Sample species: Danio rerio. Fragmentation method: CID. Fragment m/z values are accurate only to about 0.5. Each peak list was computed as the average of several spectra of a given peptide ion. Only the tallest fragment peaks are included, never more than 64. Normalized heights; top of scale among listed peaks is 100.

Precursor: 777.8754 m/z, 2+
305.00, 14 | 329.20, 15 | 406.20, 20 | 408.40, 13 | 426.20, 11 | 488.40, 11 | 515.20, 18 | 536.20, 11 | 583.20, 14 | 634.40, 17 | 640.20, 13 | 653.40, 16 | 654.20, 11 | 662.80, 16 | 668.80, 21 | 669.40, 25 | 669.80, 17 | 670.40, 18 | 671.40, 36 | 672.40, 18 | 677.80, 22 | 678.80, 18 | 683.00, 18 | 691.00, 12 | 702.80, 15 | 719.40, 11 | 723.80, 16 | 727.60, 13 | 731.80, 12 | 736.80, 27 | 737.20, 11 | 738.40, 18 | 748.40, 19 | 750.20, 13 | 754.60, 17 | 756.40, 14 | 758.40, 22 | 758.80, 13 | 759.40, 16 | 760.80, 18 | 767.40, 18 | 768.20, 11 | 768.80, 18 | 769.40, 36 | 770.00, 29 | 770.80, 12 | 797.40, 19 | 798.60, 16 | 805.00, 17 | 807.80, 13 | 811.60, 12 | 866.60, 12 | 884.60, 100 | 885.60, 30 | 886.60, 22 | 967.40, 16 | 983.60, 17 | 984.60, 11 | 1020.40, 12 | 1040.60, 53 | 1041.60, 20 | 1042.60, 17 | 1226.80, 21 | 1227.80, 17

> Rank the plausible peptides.
1. AEQWGVSYVETSAK	firm

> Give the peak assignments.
{"b3": 329.20, "y4": 406.20, "b4": 515.20, "y6": 634.40, "b6-H2O": 653.40, "b6": 671.40, "b6 isotope": 672.40, "b7": 758.40, "p-H2O++": 768.80, "y7": 797.40, "y8": 884.60, "y8 isotope": 885.60, "y9": 983.60, "y9 isotope": 984.60, "b9": 1020.40, "y10": 1040.60, "y10 isotope": 1041.60, "y11": 1226.80, "y11 isotope": 1227.80}

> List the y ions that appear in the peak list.
y4, y6, y7, y8, y9, y10 and y11.